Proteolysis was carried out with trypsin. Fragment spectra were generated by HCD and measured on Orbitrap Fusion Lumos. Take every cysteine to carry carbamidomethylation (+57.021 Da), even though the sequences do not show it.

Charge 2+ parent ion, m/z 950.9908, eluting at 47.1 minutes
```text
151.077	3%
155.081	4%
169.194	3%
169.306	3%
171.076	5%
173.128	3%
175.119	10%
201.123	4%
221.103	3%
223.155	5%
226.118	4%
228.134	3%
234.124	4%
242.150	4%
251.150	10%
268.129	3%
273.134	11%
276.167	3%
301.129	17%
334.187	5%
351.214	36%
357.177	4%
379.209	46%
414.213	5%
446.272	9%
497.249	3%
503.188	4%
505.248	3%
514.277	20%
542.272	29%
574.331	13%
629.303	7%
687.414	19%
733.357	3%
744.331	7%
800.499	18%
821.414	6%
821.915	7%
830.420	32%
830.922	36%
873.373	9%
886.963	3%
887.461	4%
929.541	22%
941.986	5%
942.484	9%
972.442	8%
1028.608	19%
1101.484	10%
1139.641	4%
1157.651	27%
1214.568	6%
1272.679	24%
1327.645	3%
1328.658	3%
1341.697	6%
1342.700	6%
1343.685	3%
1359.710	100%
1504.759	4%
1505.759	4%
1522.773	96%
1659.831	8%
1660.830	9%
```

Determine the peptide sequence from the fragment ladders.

Precursor at m/z 950.9908 and 2+, hence neutral mass 1899.967 Da.

y series | from C-terminus | start H2O + H+ (19.018):
y1 175.119: +156.101 = R
y2 276.167: +101.048 = T
y4 446.272: +170.105 = a gap that may be A + V, or G + L/I (this step gives no order)
y5 574.331: +128.059 = Q
y6 687.414: +113.083 = L/I
y7 800.499: +113.085 = L/I
y8 929.541: +129.042 = E
y9 1028.608: +99.067 = V
y10 1157.651: +129.043 = E
y11 1272.679: +115.028 = D
y12 1359.710: +87.031 = S
y13 1522.773: +163.063 = Y
y14 1659.831: +137.058 = H
From: last y ion; to: whole peptide (MH+); difference: 241.14 = a gap that may be L/I + Q (this step gives no order)

b-ion series, N-terminus onward, starting at 1.007 (a proton):
b(n) 242.150: +241.143 = a gap that may be L/I + Q (this step gives no order)
b(n) 379.209: +137.059 = H
b(n) 542.272: +163.063 = Y
b(n) 629.303: +87.031 = S
b(n) 744.331: +115.028 = D
b(n) 873.373: +129.042 = E
b(n) 972.442: +99.069 = V
b(n) 1101.484: +129.042 = E
b(n) 1214.568: +113.084 = L/I
b(n) 1327.645: +113.077 = L/I

From these steps alone: <gap 241.143>HYSDEVELLQ<gap 170.105>TR. Each L may be isoleucine.

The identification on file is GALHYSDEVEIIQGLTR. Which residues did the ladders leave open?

241.143: GAL, 241.143 by calculation
170.105: GL, 170.106 by calculation
Total: 1899.969 Da calculated, 1899.967 Da from the precursor.

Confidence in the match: 0.99
Matched peaks: 1359.710 (y12), 1522.773 (y13), 379.209 (b4), 830.922 (y14++ isotope), 351.214 (a4), 830.420 (y14++), 542.272 (b5), 1157.651 (y10), 1272.679 (y11), 929.541 (y8), 514.277 (a5), 1028.608 (y9), 687.414 (y6), 800.499 (y7), 301.129 (internal-HY), 574.331 (y5), 273.134 (internal-HY-CO), 175.119 (y1), 1101.484 (b10), 251.150 (internal-LH), 446.272 (y4), 1660.830 (y14 isotope), 873.373 (b8), 942.484 (p-NH3++), 1659.831 (y14), 972.442 (b9), 821.915 (y14-H2O++ isotope), 744.331 (b7), 629.303 (b6), 1214.568 (b11), 821.414 (y14-H2O++), 1342.700 (y12-H2O isotope), 1341.697 (y12-H2O), 223.155 (internal-LH-CO), 941.986 (p-H2O++), 414.213 (internal-LHY), 1505.759 (y13-NH3), 887.461 (y15++ isotope), 1504.759 (y13-H2O), 242.150 (b3), 503.188 (internal-HYSD), 1139.641 (y10-H2O), 1328.658 (b12 isotope), 886.963 (y15++), 1327.645 (b12), 276.167 (y2)